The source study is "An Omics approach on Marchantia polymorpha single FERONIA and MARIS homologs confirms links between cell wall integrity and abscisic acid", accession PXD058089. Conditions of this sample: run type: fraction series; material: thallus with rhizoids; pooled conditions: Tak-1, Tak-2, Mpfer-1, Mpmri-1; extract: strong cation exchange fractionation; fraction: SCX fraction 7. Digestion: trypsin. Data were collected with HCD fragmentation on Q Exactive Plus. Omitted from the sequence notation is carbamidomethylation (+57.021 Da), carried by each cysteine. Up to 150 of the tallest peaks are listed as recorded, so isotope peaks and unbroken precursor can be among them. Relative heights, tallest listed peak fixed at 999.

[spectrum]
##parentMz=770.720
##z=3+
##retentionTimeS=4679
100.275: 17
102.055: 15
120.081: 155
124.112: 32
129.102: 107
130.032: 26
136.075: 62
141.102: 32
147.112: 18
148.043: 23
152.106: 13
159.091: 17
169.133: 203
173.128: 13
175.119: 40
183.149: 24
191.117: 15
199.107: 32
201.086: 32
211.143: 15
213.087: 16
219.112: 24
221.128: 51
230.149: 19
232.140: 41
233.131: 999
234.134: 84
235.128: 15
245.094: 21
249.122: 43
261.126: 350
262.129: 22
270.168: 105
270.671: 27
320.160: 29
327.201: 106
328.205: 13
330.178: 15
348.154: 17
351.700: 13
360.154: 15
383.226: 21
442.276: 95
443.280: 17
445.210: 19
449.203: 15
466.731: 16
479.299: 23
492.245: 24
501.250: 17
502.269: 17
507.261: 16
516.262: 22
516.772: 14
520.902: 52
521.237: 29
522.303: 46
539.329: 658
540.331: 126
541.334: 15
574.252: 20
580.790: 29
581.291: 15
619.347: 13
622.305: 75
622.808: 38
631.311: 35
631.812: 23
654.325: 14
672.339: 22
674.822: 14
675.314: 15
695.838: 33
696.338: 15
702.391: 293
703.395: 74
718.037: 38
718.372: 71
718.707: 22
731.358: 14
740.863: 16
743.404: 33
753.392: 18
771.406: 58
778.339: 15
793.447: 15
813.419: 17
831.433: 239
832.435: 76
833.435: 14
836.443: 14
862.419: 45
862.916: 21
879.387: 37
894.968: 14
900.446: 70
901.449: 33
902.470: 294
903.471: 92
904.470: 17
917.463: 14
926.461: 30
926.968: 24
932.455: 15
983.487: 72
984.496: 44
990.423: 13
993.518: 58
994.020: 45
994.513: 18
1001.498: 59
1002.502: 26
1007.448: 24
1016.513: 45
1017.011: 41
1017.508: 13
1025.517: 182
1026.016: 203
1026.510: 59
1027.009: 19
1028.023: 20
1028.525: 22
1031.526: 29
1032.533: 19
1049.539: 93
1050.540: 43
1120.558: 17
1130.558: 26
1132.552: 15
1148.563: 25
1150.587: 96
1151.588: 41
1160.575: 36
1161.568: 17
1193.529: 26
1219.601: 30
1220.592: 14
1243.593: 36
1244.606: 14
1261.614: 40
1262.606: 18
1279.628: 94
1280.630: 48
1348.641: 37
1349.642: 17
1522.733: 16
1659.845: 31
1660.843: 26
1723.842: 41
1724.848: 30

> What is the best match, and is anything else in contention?
M[Oxidation]IPTKPM[Oxidation]TVETFAEYPPLGR
Assignment confidence: very strong
Not ruled out: nothing close

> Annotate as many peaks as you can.
Imm-E	102.055
Imm-F	120.081
Imm-Y	136.075
y1+	175.119
internal IP-CO	183.149
internal FA-CO	191.117
internal PT	199.107
internal AE	201.086
internal IP	211.143
internal FA	219.112
internal TF-CO	221.128
internal TK	230.149
y2+	232.140
a2+	233.131
a2+ 13C	234.134
internal PM[Oxidation]	245.094
internal TF	249.122
b2+	261.126
b2+ 13C	262.129
y5++	270.168
y5++ 13C	270.671
internal TFA	320.160
internal PTK	327.201
internal PTK 13C	328.205
internal FAE	348.154
y6++	351.700
y4+	442.276
y4+ 13C	443.280
internal PM[Oxidation]TV	445.210
internal ETFA	449.203
b8++	466.731
b9-H2O++	507.261
b9++	516.262
y5-NH3+	522.303
y5+	539.329
y5+ 13C	540.331
y5+ 13C2	541.334
internal PM[Oxidation]TVE	574.252
b10++	580.790
b10++ 13C	581.291
b11-H2O++	622.305
b11-H2O++ 13C	622.808
b11++	631.311
b11++ 13C	631.812
internal PTKPM[Oxidation]T	672.339
b12-H2O++	695.838
b12-H2O++ 13C	696.338
y6+	702.391
y6+ 13C	703.395
b13-H2O++	731.358
y7-H2O+	813.419
y7+	831.433
y7+ 13C	832.435
y7+ 13C2	833.435
y15++	862.419
y15++ 13C	862.916
y8+	902.470
y8+ 13C	903.471
y8+ 13C2	904.470
y16-H2O++	917.463
y16++	926.461
y16++ 13C	926.968
b8+	932.455
y18-CH4SO++	993.518
y18-CH4SO++ 13C	994.020
y18-H2O++	1016.513
y18-H2O++ 13C	1017.011
y18-H2O++ 13C2	1017.508
y18++	1025.517
y18++ 13C	1026.016
y18++ 13C2	1026.510
y18++ 13C3	1027.009
b9+	1031.526
b9+ 13C	1032.533
y9+	1049.539
y9+ 13C	1050.540
y10+	1150.587
y10+ 13C	1151.588
b10+	1160.575
b11-H2O+	1243.593
b11-H2O+ 13C	1244.606
b11+	1261.614
b11+ 13C	1262.606
y11+	1279.628
y11+ 13C	1280.630
y15+	1723.842
y15+ 13C	1724.848

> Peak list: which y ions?
y1, y2, y4, y5, y6, y7, y8, y9, y10, y11, y15, y16 and y18.

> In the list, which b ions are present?
b2, b8, b9, b10 and b11.